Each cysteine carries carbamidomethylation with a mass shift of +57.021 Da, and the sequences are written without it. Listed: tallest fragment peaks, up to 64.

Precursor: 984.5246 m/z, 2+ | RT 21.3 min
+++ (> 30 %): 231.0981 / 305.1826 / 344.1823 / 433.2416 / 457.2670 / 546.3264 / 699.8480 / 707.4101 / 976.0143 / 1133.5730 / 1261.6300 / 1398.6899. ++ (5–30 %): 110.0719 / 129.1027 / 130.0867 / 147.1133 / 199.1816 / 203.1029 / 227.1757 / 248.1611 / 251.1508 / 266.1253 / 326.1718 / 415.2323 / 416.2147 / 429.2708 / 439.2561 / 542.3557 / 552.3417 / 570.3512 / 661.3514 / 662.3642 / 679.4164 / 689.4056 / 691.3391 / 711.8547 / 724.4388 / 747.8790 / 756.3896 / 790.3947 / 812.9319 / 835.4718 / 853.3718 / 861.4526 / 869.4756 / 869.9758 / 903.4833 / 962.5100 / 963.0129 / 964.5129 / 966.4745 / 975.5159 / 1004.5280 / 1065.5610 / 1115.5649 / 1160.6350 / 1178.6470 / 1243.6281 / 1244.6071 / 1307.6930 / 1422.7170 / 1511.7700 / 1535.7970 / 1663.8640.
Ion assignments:
147.11: y1 +K
248.16: y2 +T
305.18: y3 +G
433.24: y4 +Q
546.33: y5 +I
661.35: y6 +D
790.39: y7 +E
903.48: y8 +I
1004.53: y9 +T
1133.57: y10 +E
1261.63: y11 +Q
1398.69: y12 +H
699.85: y12²⁺
1511.77: y13 +L
756.39: y13²⁺
812.93: y14²⁺ +L
869.48: y15²⁺ +I
231.10: b2 +TE
344.18: b3 +I
457.27: b4 +L
570.35: b5 +L
707.41: b6 +H
835.47: b7 +Q
964.51: b8 +E
1065.56: b9 +T
1178.65: b10 +I
1307.69: b11 +E
1422.72: b12 +D
711.85: b12²⁺
1535.80: b13 +I
1663.86: b14 +Q
129.10: y1-H2O
130.09: y1-NH3
415.23: y4-H2O
416.21: y4-NH3
1115.56: y10-H2O
1243.63: y11-H2O
1244.61: y11-NH3
691.34: y12-NH3²⁺
747.88: y13-NH3²⁺
326.17: b3-H2O
439.26: b4-H2O
552.34: b5-H2O
689.41: b6-H2O
1160.64: b10-H2O
203.10: a2
429.27: a4
542.36: a5
679.42: a6
975.52: precursor-H2O²⁺
976.01: precursor-NH3²⁺
199.18: IL-CO internal
227.18: IL internal
251.15: LH internal
266.13: HQ internal
110.07: imm H
869.98: y15²⁺ iso1
Hits:
1. TEILLHQETIEDIQGTK (0.99)
Formula: C85H142N22O31
Calculated mass: 1967.0211 Da
Precursor mass error: +6.9 ppm
Bonds covered: 15 of 16
Protein match: Cilia- and flagella-associated protein 276 (Cfap276, Q9DAD0)
Taxon: Mus musculus
Neutral mass: 1967.035 Da

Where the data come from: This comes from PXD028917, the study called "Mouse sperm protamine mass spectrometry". Taxonomy: Mus musculus. Sample details: material: sperm; extract: acid-extracted protein, gel band of protamine 1 and 2. The proteins underwent trypsin digestion. Instrument of acquisition: Q Exactive.